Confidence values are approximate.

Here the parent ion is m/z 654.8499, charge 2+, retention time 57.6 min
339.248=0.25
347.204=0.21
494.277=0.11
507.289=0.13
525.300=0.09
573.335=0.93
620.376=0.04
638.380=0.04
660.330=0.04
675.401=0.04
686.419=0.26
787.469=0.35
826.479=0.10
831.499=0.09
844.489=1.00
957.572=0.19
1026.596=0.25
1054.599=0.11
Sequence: ALS[Phospho]LGTIPSLTR - 99%
PTMs: phosphorylation on S3
Bonds covered: 5 of 11
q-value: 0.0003
Residues whose order the peaks leave open: A1-S3, P8-R12
Interpreted peaks:
b6-H3PO4	525.300
y5	573.335
b7-H3PO4	638.380
y6	686.419
y7	787.469
y8-H2O	826.479
y8	844.489
y9	957.572
y10-H3PO4	1026.596

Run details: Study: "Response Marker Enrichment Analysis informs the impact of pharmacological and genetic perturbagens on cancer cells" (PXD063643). This sample is of Homo sapiens origin. Sample details: strain: P31/FUJ; material: acute myeloid leukaemia cell line cells; health: acute myeloid leukaemia; treatment: cytarabine; dose: 2 µM; time: 6 h; extract: phosphopeptide enrichment (TiO2). Digestion was done with trypsin. The measurements were made on Q Exactive.